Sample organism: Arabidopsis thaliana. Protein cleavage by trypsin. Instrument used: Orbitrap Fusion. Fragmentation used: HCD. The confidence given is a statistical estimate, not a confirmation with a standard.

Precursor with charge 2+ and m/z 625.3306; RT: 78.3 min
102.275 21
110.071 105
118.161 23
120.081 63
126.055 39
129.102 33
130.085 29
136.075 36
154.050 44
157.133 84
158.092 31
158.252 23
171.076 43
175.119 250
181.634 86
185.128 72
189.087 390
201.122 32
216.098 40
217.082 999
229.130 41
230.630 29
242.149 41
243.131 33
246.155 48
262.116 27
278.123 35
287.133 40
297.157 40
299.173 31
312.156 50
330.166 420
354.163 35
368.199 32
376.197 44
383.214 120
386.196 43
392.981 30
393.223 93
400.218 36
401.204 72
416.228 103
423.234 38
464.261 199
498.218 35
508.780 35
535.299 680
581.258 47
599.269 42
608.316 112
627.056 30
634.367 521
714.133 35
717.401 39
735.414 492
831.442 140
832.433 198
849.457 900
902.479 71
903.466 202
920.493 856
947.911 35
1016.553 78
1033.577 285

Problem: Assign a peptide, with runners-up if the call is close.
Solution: SELANTVAAFAR
Probability: 99%

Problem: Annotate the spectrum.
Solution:
- Imm-F, 120.081
- int LA-CO, 157.133
- y1-NH3, 158.092
- y1, 175.119
- int LA, 185.128
- a2, 189.087
- int TV, 201.122
- int NT, 216.098
- b2, 217.082
- y2-NH3, 229.130
- int VAA, 242.149
- y2, 246.155
- int ANT, 287.133
- int LAN, 299.173
- b3-H2O, 312.156
- b3, 330.166
- y3-NH3, 376.197
- y3, 393.223
- int LANT, 400.218
- b4, 401.204
- y8-H2O^2, 416.228
- y4, 464.261
- b5-NH3, 498.218
- y10-NH3^2, 508.780
- y5, 535.299
- b6-NH3, 599.269
- y6, 634.367
- y7-H2O, 717.401
- y7, 735.414
- y8-H2O, 831.442
- y8-NH3, 832.433
- y8, 849.457
- y9-H2O, 902.479
- y9-NH3, 903.466
- y9, 920.493
- y10-NH3, 1016.553
- y10, 1033.577

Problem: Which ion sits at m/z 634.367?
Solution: You are looking at y6 at m/z 634.367, which corresponds to the last 6 residues (VAAFAR), charge 1+.

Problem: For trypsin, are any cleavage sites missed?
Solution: The peptide contains none.

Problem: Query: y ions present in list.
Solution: y1, y2, y3, y4, y5, y6, y7, y8, y9 and y10.

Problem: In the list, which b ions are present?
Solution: b2, b3 and b4.